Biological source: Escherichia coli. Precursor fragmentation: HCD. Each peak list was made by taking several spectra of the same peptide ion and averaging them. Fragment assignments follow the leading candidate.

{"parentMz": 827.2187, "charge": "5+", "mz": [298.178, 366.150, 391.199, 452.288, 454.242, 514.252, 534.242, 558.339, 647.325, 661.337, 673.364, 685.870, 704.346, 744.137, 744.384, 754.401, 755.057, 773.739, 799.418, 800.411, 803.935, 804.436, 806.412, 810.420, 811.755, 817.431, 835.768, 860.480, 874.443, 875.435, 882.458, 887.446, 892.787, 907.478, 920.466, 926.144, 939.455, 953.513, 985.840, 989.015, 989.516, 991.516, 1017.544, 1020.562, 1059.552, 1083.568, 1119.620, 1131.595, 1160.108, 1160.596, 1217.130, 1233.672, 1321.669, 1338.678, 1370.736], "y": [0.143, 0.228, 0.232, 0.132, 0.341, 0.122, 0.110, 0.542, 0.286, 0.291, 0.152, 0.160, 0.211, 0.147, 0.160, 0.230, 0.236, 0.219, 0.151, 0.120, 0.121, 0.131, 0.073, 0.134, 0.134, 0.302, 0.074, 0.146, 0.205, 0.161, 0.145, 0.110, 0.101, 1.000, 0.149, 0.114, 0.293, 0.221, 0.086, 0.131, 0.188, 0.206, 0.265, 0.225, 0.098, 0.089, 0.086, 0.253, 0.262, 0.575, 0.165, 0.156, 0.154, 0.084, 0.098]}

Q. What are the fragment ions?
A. PVT internal (298.178); b3 (366.150); PAIGI internal (452.288); y8^2+ (454.242); b5 (534.242); y5 (558.339); b6 (647.325); y6 (673.364); y12^2+ (685.870); b7 (704.346); y13^2+ (754.401); y21^3+ (773.739); b8-H2O (799.418); b8-H2O isotope (800.411); y14^2+ (803.935); y14^2+ isotope (804.436); y7 (810.420); y22^3+ (811.755); b8 (817.431); y15^2+ (860.480); y8 (907.478); y26^3+ (926.144); y16^2+ (953.513); y28^3+ (991.516); y18^2+ (1017.544); y9 (1020.562); y10 (1119.620); y20^2+ (1131.595); y21^2+ (1160.108); y21^2+ isotope (1160.596); y22^2+ (1217.130); y11 (1233.672); b13-H2O (1338.678); y12 (1370.736)

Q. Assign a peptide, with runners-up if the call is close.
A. MFSPAIGIVEDPVTGNANGPMGAWLVHHNVLPHDGNVLR - almost certain

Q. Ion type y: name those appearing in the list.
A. y5, y6, y7, y8, y9, y10, y11, y12, y13, y14, y15, y16, y18, y20, y21, y22, y26 and y28.

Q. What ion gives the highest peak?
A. The ion y8 accounts for m/z 907.478: the last 8 residues (PHDGNVLR), charge 1+.

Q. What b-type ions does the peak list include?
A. b3, b5, b6, b7 and b8.